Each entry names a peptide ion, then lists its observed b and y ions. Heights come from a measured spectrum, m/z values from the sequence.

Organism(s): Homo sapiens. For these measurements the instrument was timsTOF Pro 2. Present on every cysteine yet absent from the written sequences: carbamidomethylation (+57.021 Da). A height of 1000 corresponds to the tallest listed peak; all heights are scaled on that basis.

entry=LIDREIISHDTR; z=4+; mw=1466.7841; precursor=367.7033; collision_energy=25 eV
(249.655) 965 b4²⁺
(276.167) 1000 y2
(342.202) 621 b3
(391.194) 672 y3
(528.253) 689 y4
(615.284) 414 y5
(627.346) 483 b5
(728.369) 483 y6
END

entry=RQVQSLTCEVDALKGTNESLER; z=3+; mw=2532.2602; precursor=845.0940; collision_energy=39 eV
(384.235) 553 b3
(504.278) 353 y4
(512.294) 282 b4
(517.267) 1000 y9²⁺
(551.769) 129 b9²⁺
(573.809) 647 y10²⁺
(599.326) 141 b5
(601.303) 412 b10²⁺
(609.328) 800 y11²⁺
(633.320) 282 y5
(658.817) 694 b11²⁺
(666.841) 788 y12²⁺
(694.335) 435 b12²⁺
(712.410) 118 b6
(747.363) 129 y6
(750.877) 235 b13²⁺
(813.458) 624 b7
(848.411) 118 y7
(905.432) 424 y8
(1015.502) 129 b18²⁺
(1033.527) 271 y9
(1102.531) 129 b9
(1115.560) 235 b20²⁺
(1146.611) 459 y10
(1180.082) 118 b21²⁺
(1189.087) 376 y21²⁺
(1201.599) 306 b10
(1217.648) 129 y11
(1316.626) 424 b11
(1332.675) 118 y12
(1387.663) 482 b12
(1500.748) 259 b13
END

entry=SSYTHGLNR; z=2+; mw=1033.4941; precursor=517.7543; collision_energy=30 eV
(338.135) 402 b3
(402.246) 222 y3
(459.267) 504 y4
(596.326) 940 y5
(697.374) 1000 y6
(860.437) 333 y7
END

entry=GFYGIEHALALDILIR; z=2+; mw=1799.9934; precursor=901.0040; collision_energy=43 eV
(401.287) 472 y3
(425.182) 417 b4
(514.371) 1000 y4
(538.266) 341 b5
(629.398) 483 y5
(667.309) 670 b6
(804.367) 220 b7
(813.519) 494 y7
(875.405) 505 b8
(926.603) 692 y8
(988.489) 275 b9
(997.640) 406 y9
(1134.699) 374 y10
(1172.610) 143 b11
(1263.742) 264 y11
(1287.637) 132 b12
(1376.826) 242 y12
(1400.721) 264 b13
(1433.848) 253 y13
(1513.805) 297 b14
END

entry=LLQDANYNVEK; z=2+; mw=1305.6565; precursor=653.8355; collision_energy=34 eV
(227.175) 1000 b2
(355.234) 239 b3
(375.224) 425 y3
(470.261) 221 b4
(489.267) 336 y4
(652.330) 398 y5
(766.373) 203 y6
(837.410) 97 y7
(952.437) 593 y8
(1080.496) 620 y9
(1160.558) 354 b10
END

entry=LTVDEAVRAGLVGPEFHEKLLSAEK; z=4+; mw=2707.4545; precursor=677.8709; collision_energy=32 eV
(215.139) 489 b2
(347.193) 106 y3
(434.225) 255 y4
(527.798) 383 y9²⁺
(547.309) 617 y5
(601.332) 1000 y10²⁺
(629.314) 638 b6
(660.393) 117 y6
(665.854) 436 y11²⁺
(689.888) 553 b14²⁺
(714.380) 596 y12²⁺
(728.383) 245 b7
(742.891) 383 y13²⁺
(788.488) 106 y7
(792.425) 117 y14²⁺
(848.967) 213 y15²⁺
(912.996) 479 y17²⁺
(917.530) 234 y8
(991.047) 223 y18²⁺
(1012.542) 255 b10
(1054.589) 106 y9
(1198.134) 426 y22²⁺
END

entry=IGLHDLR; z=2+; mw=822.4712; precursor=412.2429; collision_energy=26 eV
(288.203) 469 y2
(403.230) 268 y3
(421.256) 417 b4
(536.283) 52 b5
(540.289) 1000 y4
(653.373) 129 y5
(710.394) 686 y6
END

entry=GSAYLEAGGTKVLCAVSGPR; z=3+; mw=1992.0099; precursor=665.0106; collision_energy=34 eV
(272.172) 67 y2
(329.193) 326 y3
(379.161) 180 b4
(416.225) 270 y4
(515.294) 343 y5
(518.259) 185 b11²⁺
(543.808) 483 y10²⁺
(586.331) 270 y6
(594.332) 309 y11²⁺
(622.843) 146 y12²⁺
(624.335) 118 b13²⁺
(651.353) 466 y13²⁺
(686.872) 354 y14²⁺
(692.325) 56 b7
(746.361) 652 y7
(751.393) 668 y15²⁺
(807.935) 79 y16²⁺
(859.445) 1000 y8
(861.430) 180 b18²⁺
(889.467) 135 y17²⁺
(924.985) 141 y18²⁺
(958.514) 197 y9
(1035.510) 124 b11
(1086.609) 67 y10
(1244.678) 62 y12
(1372.737) 56 y14
(1501.779) 56 y15
END

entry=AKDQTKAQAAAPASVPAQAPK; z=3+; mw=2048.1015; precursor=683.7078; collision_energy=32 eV
(483.274) 548 y10²⁺
(518.793) 1000 y11²⁺
(542.791) 753 b11²⁺
(591.317) 438 b12²⁺
(611.351) 877 y6
(710.420) 137 y7
(743.405) 534 b7
(903.479) 315 b19²⁺
(942.500) 301 b9
(965.541) 932 y10
(1036.579) 493 y11
END

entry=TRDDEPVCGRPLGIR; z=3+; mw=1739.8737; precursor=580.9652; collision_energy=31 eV
(345.224) 57 y3
(356.235) 332 y6²⁺
(357.656) 217 b6²⁺
(373.183) 263 b3
(384.746) 114 y7²⁺
(458.309) 143 y4
(464.761) 229 y8²⁺
(488.210) 371 b4
(514.295) 149 y9²⁺
(555.361) 720 y5
(562.821) 766 y10²⁺
(593.767) 80 b10²⁺
(617.253) 1000 b5
(627.343) 628 y11²⁺
(684.856) 126 y12²⁺
(698.836) 377 b12²⁺
(711.462) 57 y6
(714.305) 63 b6
(727.346) 229 b13²⁺
(742.370) 137 y13²⁺
(783.888) 126 b14²⁺
(813.374) 326 b7
END